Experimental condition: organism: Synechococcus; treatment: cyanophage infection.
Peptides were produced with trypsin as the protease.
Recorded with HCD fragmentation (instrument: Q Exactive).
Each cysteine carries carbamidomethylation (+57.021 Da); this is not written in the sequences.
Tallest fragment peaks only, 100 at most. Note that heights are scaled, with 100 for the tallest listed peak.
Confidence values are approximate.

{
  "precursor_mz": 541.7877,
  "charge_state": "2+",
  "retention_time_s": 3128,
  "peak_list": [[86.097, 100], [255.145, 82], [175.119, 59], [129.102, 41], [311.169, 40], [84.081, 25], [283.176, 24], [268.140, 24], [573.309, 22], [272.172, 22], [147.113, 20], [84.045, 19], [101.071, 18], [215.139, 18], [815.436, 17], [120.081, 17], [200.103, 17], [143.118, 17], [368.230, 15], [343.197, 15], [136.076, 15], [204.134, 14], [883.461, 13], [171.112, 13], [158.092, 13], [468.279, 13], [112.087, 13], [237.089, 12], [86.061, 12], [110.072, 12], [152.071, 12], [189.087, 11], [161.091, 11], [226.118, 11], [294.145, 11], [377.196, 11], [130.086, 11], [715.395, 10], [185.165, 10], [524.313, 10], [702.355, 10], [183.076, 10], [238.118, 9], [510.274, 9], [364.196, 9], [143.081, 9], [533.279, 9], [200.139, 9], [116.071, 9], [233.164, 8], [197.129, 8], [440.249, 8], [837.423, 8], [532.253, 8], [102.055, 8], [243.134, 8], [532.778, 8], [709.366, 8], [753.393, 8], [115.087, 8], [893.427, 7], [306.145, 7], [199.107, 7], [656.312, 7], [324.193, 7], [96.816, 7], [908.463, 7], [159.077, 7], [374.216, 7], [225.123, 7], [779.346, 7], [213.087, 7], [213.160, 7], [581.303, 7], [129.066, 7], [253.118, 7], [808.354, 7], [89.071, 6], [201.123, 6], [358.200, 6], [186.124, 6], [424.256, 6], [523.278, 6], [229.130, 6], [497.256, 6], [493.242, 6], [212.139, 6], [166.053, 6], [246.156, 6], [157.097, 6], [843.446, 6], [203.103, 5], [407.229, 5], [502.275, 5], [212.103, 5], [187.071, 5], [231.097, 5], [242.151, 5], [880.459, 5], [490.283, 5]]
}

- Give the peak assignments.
  84.045 a1, 86.097 Imm-L/I, 101.071 Imm-Q, 102.055 Imm-E, 112.087 Imm-R-NH3, 158.092 y1-NH3, 175.119 y1, 229.130 y2-NH3, 246.156 y2, 268.140 b2, 364.196 b3-NH3, 374.216 y3, 493.242 b4-NH3, 502.275 y4, 510.274 b4, 532.778 p-H2O++, 533.279 p-NH3++, 573.309 y5, 581.303 b5, 702.355 y6, 709.366 b6, 815.436 y7, 837.423 b7, 880.459 a8, 908.463 b8

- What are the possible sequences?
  {"(-17.03)-QRLEAQQAR": "confident"}

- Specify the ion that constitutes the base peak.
  For m/z 86.097, the assignment is Imm-L/I: the immonium ion of leucine or isoleucine.

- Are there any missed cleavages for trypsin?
  The sequence shows 1: after R2.